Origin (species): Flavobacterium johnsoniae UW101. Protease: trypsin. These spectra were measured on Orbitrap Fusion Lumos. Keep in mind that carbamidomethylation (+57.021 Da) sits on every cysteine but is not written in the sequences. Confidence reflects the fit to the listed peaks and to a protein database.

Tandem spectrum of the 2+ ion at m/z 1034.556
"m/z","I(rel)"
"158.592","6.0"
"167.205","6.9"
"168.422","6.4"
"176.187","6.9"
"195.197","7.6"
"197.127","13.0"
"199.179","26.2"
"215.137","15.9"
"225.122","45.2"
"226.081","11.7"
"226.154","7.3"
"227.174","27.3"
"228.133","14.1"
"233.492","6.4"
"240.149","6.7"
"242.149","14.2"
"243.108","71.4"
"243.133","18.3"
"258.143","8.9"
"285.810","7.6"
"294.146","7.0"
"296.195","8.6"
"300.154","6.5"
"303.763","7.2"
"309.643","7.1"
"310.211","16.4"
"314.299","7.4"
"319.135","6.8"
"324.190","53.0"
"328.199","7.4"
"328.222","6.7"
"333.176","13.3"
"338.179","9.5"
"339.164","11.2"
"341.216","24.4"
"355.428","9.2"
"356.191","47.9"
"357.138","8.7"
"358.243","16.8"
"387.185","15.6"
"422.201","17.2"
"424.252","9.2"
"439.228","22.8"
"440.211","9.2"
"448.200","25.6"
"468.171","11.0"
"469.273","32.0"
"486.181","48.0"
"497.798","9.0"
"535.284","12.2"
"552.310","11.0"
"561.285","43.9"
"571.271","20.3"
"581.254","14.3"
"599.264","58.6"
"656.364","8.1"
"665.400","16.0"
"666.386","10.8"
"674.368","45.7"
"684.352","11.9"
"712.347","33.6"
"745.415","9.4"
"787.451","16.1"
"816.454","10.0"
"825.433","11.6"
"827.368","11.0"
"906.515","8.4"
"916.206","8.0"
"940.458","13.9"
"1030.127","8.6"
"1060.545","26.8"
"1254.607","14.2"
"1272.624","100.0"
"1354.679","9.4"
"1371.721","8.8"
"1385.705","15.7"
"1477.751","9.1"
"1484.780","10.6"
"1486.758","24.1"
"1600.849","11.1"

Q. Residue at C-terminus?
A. Lysine, K.

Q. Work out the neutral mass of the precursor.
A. 2067.097 Da [(m/z − 1.00728) × 2].

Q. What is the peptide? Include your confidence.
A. IINQITLPDSGEIILDGEK 0.99

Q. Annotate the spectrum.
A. a2 at 199.179, b2 at 227.174, y2-18 at 258.143, internal GEI at 300.154, internal ITL-18 at 310.211, b3-17 at 324.190, internal ITL at 328.222, y3 at 333.176, b3 at 341.216, internal INQ at 356.191, internal PDSG at 357.138, internal SGEI at 387.185, y4 at 448.200, b4 at 469.273, internal PDSGE at 486.181, y5 at 561.285, internal PDSGEI at 599.264, b6-18 at 665.400, y6 at 674.368, y13-18^2 at 684.352, y7 at 787.451, y10 at 1060.545, y12-18 at 1254.607, y12 at 1272.624, y13 at 1385.705, y14 at 1486.758

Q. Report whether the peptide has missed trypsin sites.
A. No, none.

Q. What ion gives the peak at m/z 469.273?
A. Assignment for m/z 469.273: b4, i.e. the first 4 residues (IINQ), charge 1+.

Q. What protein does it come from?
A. ABC transporter related (Fjoh_5049, A5F9S2), residues 49 to 67.